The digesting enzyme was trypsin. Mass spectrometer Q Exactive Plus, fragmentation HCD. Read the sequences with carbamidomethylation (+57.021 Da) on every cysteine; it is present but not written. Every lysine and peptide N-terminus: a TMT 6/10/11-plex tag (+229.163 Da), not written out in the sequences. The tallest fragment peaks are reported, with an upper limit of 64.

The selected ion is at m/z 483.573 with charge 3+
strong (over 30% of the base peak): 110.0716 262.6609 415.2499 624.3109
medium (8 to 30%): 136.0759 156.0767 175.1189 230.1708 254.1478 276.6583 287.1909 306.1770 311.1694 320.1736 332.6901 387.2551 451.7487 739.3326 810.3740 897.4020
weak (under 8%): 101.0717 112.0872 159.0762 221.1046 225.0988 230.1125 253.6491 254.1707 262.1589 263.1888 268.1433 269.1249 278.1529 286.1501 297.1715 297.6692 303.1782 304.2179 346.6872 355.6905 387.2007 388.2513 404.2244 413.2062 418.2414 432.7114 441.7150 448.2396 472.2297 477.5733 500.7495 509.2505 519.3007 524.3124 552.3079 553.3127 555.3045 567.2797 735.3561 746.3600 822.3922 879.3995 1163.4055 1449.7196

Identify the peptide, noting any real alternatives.
GQHSAN[+0.9840]GYTQR
Conf.: 0.99

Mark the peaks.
[(101.0717, "Imm-Q"), (110.0716, "Imm-H"), (112.0872, "Imm-R-NH3"), (136.0759, "Imm-Y"), (159.0762, "int SA"), (175.1189, "y1"), (225.0988, "int HS"), (230.1125, "int TQ"), (230.1708, "tag ion"), (268.1433, "b3-NH3^2"), (276.6583, "b3^2"), (286.1501, "y2-NH3"), (287.1909, "b1"), (303.1782, "y2"), (311.1694, "b4-H2O^2"), (320.1736, "b4^2"), (346.6872, "b5-H2O^2"), (355.6905, "b5^2"), (387.2007, "y3-NH3"), (387.2551, "a2"), (404.2244, "y3"), (413.2062, "b6^2"), (415.2499, "b2"), (432.7114, "b7-H2O^2"), (441.7150, "b7^2"), (477.5733, "parent-H2O^3"), (524.3124, "a3"), (552.3079, "b3"), (567.2797, "y4"), (624.3109, "y5"), (739.3326, "y6"), (810.3740, "y7"), (879.3995, "y8-H2O"), (897.4020, "y8")]

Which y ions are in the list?
y1, y2, y3, y4, y5, y6, y7 and y8.